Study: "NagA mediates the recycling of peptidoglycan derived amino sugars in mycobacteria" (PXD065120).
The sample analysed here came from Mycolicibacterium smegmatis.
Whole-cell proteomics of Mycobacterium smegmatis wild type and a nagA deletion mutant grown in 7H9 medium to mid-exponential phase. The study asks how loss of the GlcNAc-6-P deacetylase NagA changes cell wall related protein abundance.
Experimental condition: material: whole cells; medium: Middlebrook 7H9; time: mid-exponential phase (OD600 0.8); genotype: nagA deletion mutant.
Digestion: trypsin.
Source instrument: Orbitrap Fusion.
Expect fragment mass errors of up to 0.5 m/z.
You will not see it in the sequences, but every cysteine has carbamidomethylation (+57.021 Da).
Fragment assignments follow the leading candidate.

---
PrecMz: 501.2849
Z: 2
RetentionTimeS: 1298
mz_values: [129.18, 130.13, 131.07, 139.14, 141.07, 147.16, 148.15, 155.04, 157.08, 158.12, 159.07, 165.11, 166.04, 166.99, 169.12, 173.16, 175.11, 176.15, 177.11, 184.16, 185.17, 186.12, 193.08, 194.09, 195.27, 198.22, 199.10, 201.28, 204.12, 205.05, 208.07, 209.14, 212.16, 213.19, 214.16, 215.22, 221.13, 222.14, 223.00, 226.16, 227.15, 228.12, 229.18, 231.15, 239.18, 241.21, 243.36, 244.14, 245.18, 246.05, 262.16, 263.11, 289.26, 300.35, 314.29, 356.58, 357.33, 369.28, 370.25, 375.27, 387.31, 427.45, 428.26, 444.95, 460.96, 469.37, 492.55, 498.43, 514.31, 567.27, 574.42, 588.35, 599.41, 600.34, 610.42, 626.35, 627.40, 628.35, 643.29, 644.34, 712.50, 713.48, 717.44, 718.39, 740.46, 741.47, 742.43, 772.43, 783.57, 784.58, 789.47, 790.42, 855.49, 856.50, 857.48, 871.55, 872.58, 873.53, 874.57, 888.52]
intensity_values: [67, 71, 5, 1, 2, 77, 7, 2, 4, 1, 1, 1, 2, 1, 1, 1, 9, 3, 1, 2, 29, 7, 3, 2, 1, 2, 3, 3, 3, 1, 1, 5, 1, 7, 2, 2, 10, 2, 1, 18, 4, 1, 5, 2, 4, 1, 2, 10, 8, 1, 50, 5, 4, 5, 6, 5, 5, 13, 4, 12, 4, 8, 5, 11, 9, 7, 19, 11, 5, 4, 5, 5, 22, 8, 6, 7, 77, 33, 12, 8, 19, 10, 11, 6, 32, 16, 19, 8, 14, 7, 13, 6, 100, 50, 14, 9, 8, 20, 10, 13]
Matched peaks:
| m/z | ion |
|---|---|
| 855.49 | b(7) |
| 627.40 | b(5) |
| 147.16 | y(1) |
| 130.13 | y(1)-NH3 |
| 129.18 | y(1)-H2O |
| 262.16 | y(2) |
| 856.50 | b(7) isotope |
| 628.35 | b(5) isotope |
| 740.46 | b(6) |
| 185.17 | a(2) |
| 599.41 | a(5) |
| 712.50 | a(6) |
| 492.55 | precursor-H2O++ |
| 741.47 | b(6) isotope |
| 888.52 | y(7) |
| 369.28 | b(3) |
| 789.47 | y(6) |
| 375.27 | y(3) |
| 444.95 | y(7)++ |
| 498.43 | b(4) |
| 244.14 | y(2)-H2O |
| 772.43 | y(6)-NH3 |
| 213.19 | b(2) |
| 610.42 | b(5)-NH3 |
| 790.42 | y(6) isotope |
| 357.33 | y(3)-H2O |
| 370.25 | b(3) isotope |
ID: IVREELDK
Estimated confidence: secure
Chemical formula: C43H76N12O15; Precursor mass error: -0.1 ppm; Bond coverage: 7 of 7; Measured neutral mass: 1000.555 Da; Order not fixed by the main ion series: none